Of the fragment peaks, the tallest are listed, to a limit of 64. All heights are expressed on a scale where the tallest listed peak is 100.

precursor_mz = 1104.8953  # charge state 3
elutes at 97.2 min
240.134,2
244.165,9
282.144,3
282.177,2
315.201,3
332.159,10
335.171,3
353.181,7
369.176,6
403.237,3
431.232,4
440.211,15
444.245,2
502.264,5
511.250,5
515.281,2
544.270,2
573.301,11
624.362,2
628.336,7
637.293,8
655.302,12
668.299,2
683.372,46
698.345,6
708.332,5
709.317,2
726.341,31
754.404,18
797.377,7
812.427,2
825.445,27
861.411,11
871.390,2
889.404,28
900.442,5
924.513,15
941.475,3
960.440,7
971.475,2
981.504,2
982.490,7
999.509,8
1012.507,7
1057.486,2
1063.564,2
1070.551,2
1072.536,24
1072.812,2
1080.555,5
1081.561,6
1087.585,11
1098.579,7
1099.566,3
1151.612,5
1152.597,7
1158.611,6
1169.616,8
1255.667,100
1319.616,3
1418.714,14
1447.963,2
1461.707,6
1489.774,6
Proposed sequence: VVTLSAADNQVAPPSASSQAYPAYVAAPAAEAPK (fairly high)
Precursor error: -1.0 ppm | Backbone bonds with an ion: 15 of 33 | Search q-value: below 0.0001 | Species: Chlamydomonas reinhardtii | Neutral mass: 3311.664 Da | Stretches of unproven order: V1-Q10, P13-Q19, A20-Y21, P28-A29, P33-K34
Assigned peaks: [(240.134, "internal AAP"), (244.165, "y2"), (282.144, "internal PPS"), (282.177, "b3-H2O"), (315.201, "y3"), (332.159, "internal AYP"), (353.181, "internal APPS"), (369.176, "internal PAAE"), (440.211, "internal PPSAS"), (444.245, "y4"), (502.264, "internal PAYVA"), (515.281, "y5"), (573.301, "internal PAYVAA"), (628.336, "y13++"), (683.372, "y7"), (754.404, "y8"), (825.445, "y9"), (924.513, "y10"), (981.504, "b10-H2O"), (982.490, "b10-NH3"), (999.509, "b10"), (1070.551, "y11-NH3"), (1072.536, "y22++"), (1087.585, "y11"), (1098.579, "b11"), (1151.612, "b12-H2O"), (1152.597, "b12-NH3"), (1158.611, "y12"), (1169.616, "b12"), (1255.667, "y13"), (1489.774, "y15")]

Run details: Sampled organism(s): Chlamydomonas reinhardtii. Experimental condition: material: soluble secretome of mating gametes; extract: SDS-PAGE gel slice, tryptic digest. The peptides come from proteins digested with trypsin. Instrument of acquisition: Orbitrap Fusion.